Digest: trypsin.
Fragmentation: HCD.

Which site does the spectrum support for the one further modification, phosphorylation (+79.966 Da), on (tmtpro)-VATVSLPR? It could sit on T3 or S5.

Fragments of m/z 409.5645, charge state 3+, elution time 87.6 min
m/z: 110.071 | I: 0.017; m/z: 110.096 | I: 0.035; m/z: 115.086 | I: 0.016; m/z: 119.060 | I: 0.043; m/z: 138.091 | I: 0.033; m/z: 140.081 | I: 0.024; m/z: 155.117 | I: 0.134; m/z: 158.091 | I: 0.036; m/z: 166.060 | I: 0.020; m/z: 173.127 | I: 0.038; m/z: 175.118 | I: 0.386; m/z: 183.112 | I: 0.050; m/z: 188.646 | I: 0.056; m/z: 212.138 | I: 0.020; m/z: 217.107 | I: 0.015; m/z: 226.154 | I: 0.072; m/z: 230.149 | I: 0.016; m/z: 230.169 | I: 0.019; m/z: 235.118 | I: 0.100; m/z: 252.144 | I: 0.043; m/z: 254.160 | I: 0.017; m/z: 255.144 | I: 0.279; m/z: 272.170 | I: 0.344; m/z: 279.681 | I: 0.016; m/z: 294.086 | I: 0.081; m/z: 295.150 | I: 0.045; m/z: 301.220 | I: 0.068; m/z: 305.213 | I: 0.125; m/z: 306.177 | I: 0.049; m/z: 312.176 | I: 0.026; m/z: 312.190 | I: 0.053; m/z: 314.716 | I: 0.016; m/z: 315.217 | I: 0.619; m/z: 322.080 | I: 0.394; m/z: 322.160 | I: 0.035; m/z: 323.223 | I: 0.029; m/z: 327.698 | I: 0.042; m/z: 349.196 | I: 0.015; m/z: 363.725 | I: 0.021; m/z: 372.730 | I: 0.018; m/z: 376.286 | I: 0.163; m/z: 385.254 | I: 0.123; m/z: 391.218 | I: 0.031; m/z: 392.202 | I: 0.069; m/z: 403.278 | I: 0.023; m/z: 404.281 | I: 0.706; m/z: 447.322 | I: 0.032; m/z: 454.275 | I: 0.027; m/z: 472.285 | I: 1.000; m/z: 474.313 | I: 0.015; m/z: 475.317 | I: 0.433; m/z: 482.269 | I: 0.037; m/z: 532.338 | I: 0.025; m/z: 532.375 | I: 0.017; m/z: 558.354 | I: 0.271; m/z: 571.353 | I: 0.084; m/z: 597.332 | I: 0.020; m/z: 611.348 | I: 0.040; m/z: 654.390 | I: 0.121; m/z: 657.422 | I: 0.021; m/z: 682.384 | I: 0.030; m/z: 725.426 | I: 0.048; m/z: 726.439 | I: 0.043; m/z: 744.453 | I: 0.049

The modification must be on T3, not on S5, to fit y4 at 472.285 and y5 at 571.353. The site is T3, and the peptide is written (tmtpro)-VAT(ph)VSLPR.

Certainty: 99%
Peak annotations: 472.285 y4, 404.281 b1, 475.317 b2, 175.118 y1, 272.170 y2, 255.144 y2-17, 558.354 b3-98, 376.286 a1, 305.213 tag ion, 385.254 y3, 654.390 y6-98, 571.353 y5, 744.453 b5-98, 725.426 y7-98, 327.698 y6-98^2, 158.091 y1-17, 447.322 a2, 454.275 y4-18, 657.422 b4-98, 254.160 y2-18